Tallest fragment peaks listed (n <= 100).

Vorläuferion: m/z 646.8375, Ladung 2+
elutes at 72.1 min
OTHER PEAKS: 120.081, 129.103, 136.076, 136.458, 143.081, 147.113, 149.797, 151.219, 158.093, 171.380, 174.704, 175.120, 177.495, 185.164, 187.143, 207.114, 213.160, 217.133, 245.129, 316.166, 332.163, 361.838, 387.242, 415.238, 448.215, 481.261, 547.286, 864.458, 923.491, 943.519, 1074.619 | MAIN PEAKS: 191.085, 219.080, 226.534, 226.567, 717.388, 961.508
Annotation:
m/z 175.120: y1
m/z 448.215: y4
m/z 547.286: y5
m/z 717.388: y7
m/z 864.458: y8
m/z 961.508: y9
m/z 481.261: y9(2+)
m/z 219.080: b2
m/z 332.163: b3
m/z 158.093: y1-NH3
m/z 191.085: a2
m/z 217.133: PF-CO internal
m/z 245.129: PF internal
m/z 316.166: PFA internal
m/z 415.238: PFAV internal
m/z 120.081: imm. F
Best candidate: SMIPFAVVGSER
Estimated probability: 99%
Alternative assignments: none found
PTMs: none
Formula: C57H93N15O17S
Monoisotopic mass: 1291.6595 Da
Intensity explained: 65%
Measured neutral mass: 1291.660 Da
Residues the ladder does not order: S1-M2, A6-V7, G9-E11

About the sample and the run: This sample is of Fomitopsis pinicola origin. The proteins had been digested by trypsin. Note that the instrument was Orbitrap Exploris 480.